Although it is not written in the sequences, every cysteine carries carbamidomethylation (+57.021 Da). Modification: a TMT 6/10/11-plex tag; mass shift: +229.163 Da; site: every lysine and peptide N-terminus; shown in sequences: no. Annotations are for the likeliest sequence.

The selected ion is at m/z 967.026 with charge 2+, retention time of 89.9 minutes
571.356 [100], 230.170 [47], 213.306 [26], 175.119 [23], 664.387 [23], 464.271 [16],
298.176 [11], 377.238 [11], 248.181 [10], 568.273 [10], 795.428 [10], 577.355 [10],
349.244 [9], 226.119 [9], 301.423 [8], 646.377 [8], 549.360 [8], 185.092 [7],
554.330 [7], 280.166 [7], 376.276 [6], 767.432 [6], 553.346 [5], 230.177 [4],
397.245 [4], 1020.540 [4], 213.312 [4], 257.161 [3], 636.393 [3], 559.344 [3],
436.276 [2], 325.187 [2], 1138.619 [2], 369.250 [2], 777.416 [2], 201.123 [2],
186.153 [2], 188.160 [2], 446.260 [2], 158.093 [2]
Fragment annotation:
ion	m/z
y1 +R	175.12
y5	571.36
y10	1138.62
b1 +F	377.24
b2 +S	464.27
b3 +L	577.36
b4 +S	664.39
b5 +M	795.43
b7 +PQ	1020.54
y1-NH3	158.09
y2-NH3	257.16
y5-H2O	553.35
y5-NH3	554.33
b2-H2O	446.26
b3-H2O	559.34
b4-H2O	646.38
b5-H2O	777.42
a1	349.24
a2	436.28
a3	549.36
a4	636.39
a5	767.43
internal-PS	185.09
internal-SL	201.12
internal-PQ	226.12
internal-PSL-H2O	280.17
internal-PSL	298.18
internal-PQV	325.19
internal-PSLV	397.25
internal-PQVQD	568.27
tag ion	230.17
Possible peptides:
1) FSLSMPQVQDPSLVR (confidence 99%)
Elemental formula: C83[13C]4H142N21[15N]O25S
Calculated mass: 1932.0342 Da
Share of listed intensity explained: 85%
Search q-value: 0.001
Source protein: Receptor-type tyrosine-protein phosphatase F (Ptprf, A2A8L5)
Protein positions: 1107-1121
Order not fixed by the main ion series: P6-Q7, V8-D10, P11-V14

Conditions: The sample was obtained from Mus musculus. Hippocampus extracted with RIPA; insoluble pellet in 8 M urea/2% SDS, in-gel digestion, TMT labeling, basic pH RP-HPLC into 80 fractions, 2.5 h C18 nanoLC gradient, Q Exactive HF data-dependent MS/MS. Sample details: run type: fraction series; material: hippocampus; time: 12 months of age; extract: RIPA-insoluble fraction (8 M urea, 2% SDS); tmt mix: wild type and N40K transgenic; fraction: 25. Proteins were proteolysed with trypsin. The fragmentation method was HCD, and the measurements were made on Q Exactive HF.